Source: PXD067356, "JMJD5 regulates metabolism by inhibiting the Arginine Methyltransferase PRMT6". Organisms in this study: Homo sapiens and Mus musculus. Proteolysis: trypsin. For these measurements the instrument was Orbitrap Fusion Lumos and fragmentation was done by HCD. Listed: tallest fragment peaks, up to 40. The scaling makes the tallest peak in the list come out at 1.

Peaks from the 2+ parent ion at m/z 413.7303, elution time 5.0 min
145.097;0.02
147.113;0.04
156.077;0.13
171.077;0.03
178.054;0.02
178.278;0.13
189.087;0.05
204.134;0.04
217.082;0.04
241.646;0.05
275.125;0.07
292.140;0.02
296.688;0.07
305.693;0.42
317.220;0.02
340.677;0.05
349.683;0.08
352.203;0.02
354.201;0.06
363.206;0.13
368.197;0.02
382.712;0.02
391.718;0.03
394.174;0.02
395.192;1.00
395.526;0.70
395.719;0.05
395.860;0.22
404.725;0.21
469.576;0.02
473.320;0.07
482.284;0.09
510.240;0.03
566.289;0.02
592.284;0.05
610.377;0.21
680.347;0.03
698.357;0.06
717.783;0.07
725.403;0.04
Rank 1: TDHRLGK
ID confidence: secure
Modified residues: none | Formula: C34H59N13O11 | Calculated monoisotopic mass: 825.4457 Da | Mass error: +0.4 ppm | Measured neutral mass: 825.446 Da
Labelled peaks: 305.693: y5²⁺, 610.377: y5, 404.725: precursor-H2O²⁺, 363.206: y6²⁺, 473.320: y4, 354.201: y6-H2O²⁺, 340.677: b6²⁺, 189.087: a2, 217.082: b2, 725.403: y6, 204.134: y2, 147.113: y1, 680.347: b6, 510.240: b4, 317.220: y3